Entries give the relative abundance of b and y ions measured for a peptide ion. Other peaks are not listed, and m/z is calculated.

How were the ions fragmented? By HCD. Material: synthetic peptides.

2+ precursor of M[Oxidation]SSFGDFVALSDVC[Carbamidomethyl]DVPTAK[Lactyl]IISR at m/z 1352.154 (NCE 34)
175.119 <1000> = y1
957.573 <891> = y8
1056.641 <576> = y9
375.235 <268> = y3
262.151 <182> = y2

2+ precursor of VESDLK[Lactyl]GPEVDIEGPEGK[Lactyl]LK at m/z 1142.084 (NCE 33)
1539.790 <1000> = y14
800.451 <749> = y7
1482.769 <531> = y13
1157.605 <494> = y10
929.494 <270> = y8
743.430 <263> = y6
229.118 <256> = b2
431.177 <219> = b4
1739.906 <215> = y15
517.334 <213> = y4
1042.578 <200> = y9
544.261 <199> = b5
316.150 <137> = b3
1256.673 <115> = y11
744.377 <89> = b6
147.113 <65> = y1

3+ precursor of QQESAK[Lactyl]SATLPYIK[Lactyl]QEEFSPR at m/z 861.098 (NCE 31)
175.119 <1000> = y1
1092.532 <987> = y8
359.204 <760> = y3
272.172 <696> = y2
1465.732 <661> = y11
733.370 <589> = y11^2
892.416 <401> = y7
1205.616 <385> = y9
607.307 <379> = b11^2
831.384 <237> = b7
744.352 <218> = b6
1368.679 <216> = y10
902.421 <178> = b8
1116.553 <166> = b10
1019.528 <153> = y16^2
764.357 <152> = y6
544.236 <150> = b5
1038.510 <150> = b17^2
502.238 <137> = b9^2
506.272 <134> = y4
1489.753 <130> = b13
257.124 <120> = b2
1155.560 <51> = b19^2
386.167 <49> = b3
1376.669 <47> = b12
1003.469 <43> = b9
446.712 <30> = y7^2

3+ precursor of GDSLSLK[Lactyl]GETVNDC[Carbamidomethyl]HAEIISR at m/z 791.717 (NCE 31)
260.088 <1000> = b3
262.151 <998> = y2
175.119 <937> = y1
375.235 <560> = y3
488.319 <504> = y4
688.399 <479> = y6
617.362 <430> = y5
373.172 <375> = b4
825.458 <336> = y7
173.056 <330> = b2
460.204 <306> = b5
800.873 <284> = y14^2
573.288 <281> = b6
413.233 <229> = y7^2
1100.515 <156> = y9
999.957 <110> = b18^2
637.317 <78> = b12^2
1273.627 <60> = b12
878.894 <54> = b16^2
1313.627 <37> = y11
1159.584 <36> = b11
1600.738 <20> = y14
959.468 <18> = b9
1060.516 <17> = b10

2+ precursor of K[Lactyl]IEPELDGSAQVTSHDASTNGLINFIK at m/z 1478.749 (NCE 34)
443.250 <1000> = b3
314.207 <821> = b2
521.308 <758> = y4
147.113 <311> = y1
634.392 <300> = y5
407.265 <299> = y3
1617.823 <290> = y15
1292.684 <286> = y12
1257.627 <280> = y24^2
1516.775 <265> = y14
1429.743 <259> = y13
804.498 <244> = y7
260.197 <239> = y2
1177.658 <227> = y11
1106.620 <222> = y10
918.541 <176> = y8
540.303 <169> = b4
1030.524 <92> = y20^2
669.345 <90> = b5
1240.606 <84> = b11

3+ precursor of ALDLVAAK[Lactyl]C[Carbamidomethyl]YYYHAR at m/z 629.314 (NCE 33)
300.155 <1000> = b3
872.405 <743> = y6
185.128 <565> = b2
175.119 <551> = y1
709.342 <454> = y5
546.278 <423> = y4
383.215 <365> = y3
246.156 <345> = y2
413.239 <160> = b4